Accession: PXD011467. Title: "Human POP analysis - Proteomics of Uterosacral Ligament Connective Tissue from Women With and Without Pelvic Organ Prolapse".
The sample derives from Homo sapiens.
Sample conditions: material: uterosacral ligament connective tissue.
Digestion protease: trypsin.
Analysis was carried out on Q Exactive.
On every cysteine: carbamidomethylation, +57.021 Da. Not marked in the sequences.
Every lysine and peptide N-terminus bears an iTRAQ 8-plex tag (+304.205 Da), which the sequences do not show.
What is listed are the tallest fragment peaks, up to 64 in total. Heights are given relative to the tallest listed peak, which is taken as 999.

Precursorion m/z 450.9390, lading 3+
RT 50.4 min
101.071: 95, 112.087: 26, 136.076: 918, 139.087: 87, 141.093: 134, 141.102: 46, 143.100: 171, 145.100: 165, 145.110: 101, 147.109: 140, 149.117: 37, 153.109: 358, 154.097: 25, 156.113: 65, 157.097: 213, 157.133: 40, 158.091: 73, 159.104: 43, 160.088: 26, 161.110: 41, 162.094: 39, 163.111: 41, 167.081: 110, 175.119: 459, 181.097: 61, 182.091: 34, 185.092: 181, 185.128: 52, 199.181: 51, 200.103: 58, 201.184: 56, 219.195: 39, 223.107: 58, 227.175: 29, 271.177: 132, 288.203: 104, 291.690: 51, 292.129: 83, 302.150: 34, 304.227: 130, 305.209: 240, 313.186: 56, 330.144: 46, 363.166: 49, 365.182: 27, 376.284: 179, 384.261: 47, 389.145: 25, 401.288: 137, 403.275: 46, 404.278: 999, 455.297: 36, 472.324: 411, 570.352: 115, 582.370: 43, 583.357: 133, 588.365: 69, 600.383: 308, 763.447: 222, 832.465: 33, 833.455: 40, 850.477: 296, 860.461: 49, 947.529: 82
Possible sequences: {"VPSYQALLR": 0.99}
Chemical formula: C55[13C]7H103N16[15N]O16
Calculated mass: 1349.7974 Da
Intensity explained: 70%
Bond coverage: 8 of 8
Protein: Collagen alpha-1(VI) chain (COL6A1, P12109)
Organism: Homo sapiens
Neutral mass: 1349.795 Da
Order not shown by the fragments: none
Marked peaks: 101.071: Q immonium, 112.087: R-17 immonium, 136.076: Y immonium, 157.097: int(PS-28), 157.133: int(AL-28), 158.091: y1-17, 167.081: int(PS-18), 175.119: y1, 185.092: int(PS), 185.128: int(AL), 199.181: int(LL-28), 200.103: int(QA), 227.175: int(LL), 271.177: y2-17, 288.203: y2, 292.129: int(YQ), 313.186: int(QAL), 363.166: int(YQA), 376.284: a1, 384.261: y3-17, 401.288: y3, 404.278: b1, 455.297: y4-17, 472.324: y4, 570.352: b3-18, 583.357: y5-17, 588.365: b3, 600.383: y5, 763.447: y6, 832.465: y7-18, 833.455: y7-17, 850.477: y7, 947.529: y8